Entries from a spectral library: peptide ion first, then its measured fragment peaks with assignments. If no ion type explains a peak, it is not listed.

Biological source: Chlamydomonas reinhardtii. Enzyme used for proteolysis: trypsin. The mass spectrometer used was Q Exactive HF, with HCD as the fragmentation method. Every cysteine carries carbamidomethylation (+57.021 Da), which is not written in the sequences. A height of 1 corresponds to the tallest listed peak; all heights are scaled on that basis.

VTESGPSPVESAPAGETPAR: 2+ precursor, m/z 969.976
157.097	0.087 internal-PS-CO
169.133	0.155 internal-PV-CO
173.129	0.077 a2
175.119	0.135 y1
183.113	0.119 b2-H2O
185.092	0.076 internal-PS
197.129	0.108 internal-PV
201.123	0.127 b2
217.083	0.037 internal-ES
231.098	0.051 internal-TE
242.113	0.097 internal-SGP
312.156	0.087 b3-H2O
326.173	0.144 internal-PVE
343.208	0.279 y3
444.258	0.295 y4
484.238	0.061 internal-PVESA
630.316	0.085 y6
640.295	0.087 b7-H2O
641.327	0.076 y13++
658.312	0.051 b7
701.346	0.043 y7
724.861	0.047 y15-NH3++
733.364	0.051 y15++
733.870	0.068 y15++ isotope
781.377	0.057 y8-NH3
796.890	0.047 y17-NH3++
798.410	1.000 y8
869.445	0.161 y9
956.483	0.381 y10
1085.522	0.295 y11
1184.576	0.052 y12
1281.650	0.447 y13
1368.664	0.060 y14
1465.702	0.114 y15
Est. probability: 0.99

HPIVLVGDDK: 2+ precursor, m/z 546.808
110.072	1.000 imm. H
129.102	0.231 y1-H2O
130.087	0.151 y1-NH3
147.113	0.261 y1
235.119	0.394 b2
244.129	0.045 y2-H2O
245.113	0.039 y2-NH3
262.140	0.453 y2
310.212	0.200 internal-PIV
326.243	0.029 internal-IVL
330.193	0.270 b3-H2O
377.163	0.031 y3
423.295	0.097 internal-PIVL
434.189	0.151 y4
447.273	0.032 b4
478.278	0.067 y9++
522.366	0.054 internal-PIVLV
533.257	0.150 y5
537.800	0.224 parent-H2O++
646.337	0.103 y6
745.408	0.216 y7
813.464	0.152 b8-H2O
858.495	0.096 y8
928.483	0.036 b9-H2O
955.541	0.137 y9
Est. probability: 0.99

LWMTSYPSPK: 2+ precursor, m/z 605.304
104.053	0.067 imm. M
129.102	0.174 y1-H2O
130.086	0.044 y1-NH3
136.076	1.000 imm. Y
147.112	0.118 y1
159.092	0.296 imm. W
226.154	0.124 y2-H2O
244.166	0.497 y2
272.176	0.608 a2
300.171	0.625 b2
331.198	0.075 y3
410.239	0.209 y4-H2O
428.250	0.558 y4
591.313	0.111 y5
678.345	0.153 y6
779.394	0.376 y7
892.427	0.078 y8-H2O
910.432	0.626 y8
Est. probability: 0.99

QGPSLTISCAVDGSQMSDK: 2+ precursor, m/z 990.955
101.072	0.116 a1
129.103	0.171 y1-H2O
130.087	0.077 y1-NH3
147.114	0.240 y1
157.098	0.134 internal-PS-CO
158.093	0.093 a2
167.081	0.102 internal-PS-H2O
168.077	0.101 b2-H2O
169.061	0.087 b2-NH3
185.092	0.150 internal-PS
186.087	0.115 b2
187.143	0.095 internal-LT-CO
215.139	0.081 internal-LT
242.115	0.079 internal-GPS
244.130	0.084 y2-H2O
262.140	0.216 y2
266.113	0.185 b3-NH3
280.165	0.077 internal-PSL-H2O
298.177	0.103 internal-PSL
349.174	0.312 y3
353.148	0.291 b4-NH3
399.223	0.133 internal-PSLT
465.248	0.190 b5-H2O
480.215	0.246 y4
566.298	0.133 b6-H2O
567.279	0.459 b6-NH3
591.250	0.086 y5-NH3
752.323	0.769 y7
867.347	0.521 y8
966.419	0.240 y9
981.951	0.201 parent-H2O++
1037.450	0.374 y10
1197.484	0.180 y11
1211.575	0.113 b12-H2O
1284.516	1.000 y12
1397.605	0.447 y13
1481.618	0.137 y14-NH3
1498.648	0.448 y14
Est. probability: 0.99

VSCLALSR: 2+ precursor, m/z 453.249
112.087	0.024 imm. R-NH3
133.043	0.393 imm. C(cam)
157.134	0.032 internal-LA-CO
158.092	0.050 y1-NH3
159.113	0.428 a2
169.097	0.018 b2-H2O
175.119	0.267 y1
183.113	0.028 internal-LS-H2O
185.129	0.059 internal-LA
187.108	0.272 b2
201.123	0.017 internal-LS
220.075	0.043 internal-SC-CO
230.059	0.023 internal-SC-H2O
245.125	0.119 y2-NH3
246.127	0.336 internal-CL-CO
248.070	0.188 internal-SC
262.152	0.135 y2
274.121	0.081 internal-CL
329.127	0.233 b3-H2O
343.143	0.017 internal-SCL-H2O
345.159	0.104 internal-CLA
347.139	0.047 b3
351.190	0.052 y6-H2O++
357.224	0.020 y3-H2O
358.206	0.064 y3-NH3
360.196	0.082 y6++
361.153	0.068 internal-SCL
375.235	0.299 y3
428.260	0.014 y4-H2O
429.247	0.025 y4-NH3
432.191	0.039 internal-SCLA
446.272	1.000 y4
542.328	0.017 y5-NH3
559.356	0.708 y5
701.372	0.023 y6-H2O
702.357	0.031 y6-NH3
719.387	0.604 y6
788.411	0.080 y7-H2O
806.419	0.677 y7
Est. probability: 0.99